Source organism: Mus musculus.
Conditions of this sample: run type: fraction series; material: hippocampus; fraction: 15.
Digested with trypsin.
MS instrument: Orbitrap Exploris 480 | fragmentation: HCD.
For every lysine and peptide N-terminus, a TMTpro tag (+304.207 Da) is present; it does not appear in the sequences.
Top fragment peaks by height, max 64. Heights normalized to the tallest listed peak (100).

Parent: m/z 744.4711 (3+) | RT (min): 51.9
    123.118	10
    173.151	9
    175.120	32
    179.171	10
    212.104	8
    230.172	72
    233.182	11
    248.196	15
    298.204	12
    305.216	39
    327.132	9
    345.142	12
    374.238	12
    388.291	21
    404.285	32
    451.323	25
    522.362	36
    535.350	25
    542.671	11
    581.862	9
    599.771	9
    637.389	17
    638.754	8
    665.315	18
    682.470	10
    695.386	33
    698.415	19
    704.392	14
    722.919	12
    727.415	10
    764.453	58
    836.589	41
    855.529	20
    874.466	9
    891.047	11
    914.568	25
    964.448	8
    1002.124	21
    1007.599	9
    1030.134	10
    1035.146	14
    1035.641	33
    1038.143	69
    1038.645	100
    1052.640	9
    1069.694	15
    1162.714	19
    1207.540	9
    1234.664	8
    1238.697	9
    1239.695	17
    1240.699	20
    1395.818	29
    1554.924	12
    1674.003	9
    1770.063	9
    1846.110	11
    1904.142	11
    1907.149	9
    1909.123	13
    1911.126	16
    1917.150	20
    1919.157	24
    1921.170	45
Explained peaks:
  451.323 y1 +K
  522.362 y2 +A
  637.389 y3 +D
  1069.694 y4 +K
  535.350 y4^2
  1395.818 y7 +PND
  698.415 y7^2
  914.568 y8^2 +K
  404.285 b1 +V
  836.589 b2 +K
  1162.714 b5 +PND
  581.862 b5^2
  855.529 b7^2 +KD
  891.047 b8^2 +A
  327.132 internal PND
  874.466 internal PNDKD
  305.216 cleaved tag
Call: VKPNDKDAK, 0.99
Modified residues: only the fixed ones
Theoretical neutral mass: 2230.3791 Da
Cleavages seen: 6 of 8
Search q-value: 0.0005
Species: Mus musculus
Neutral mass: 2230.391 Da
Order taken from the database: P3-D5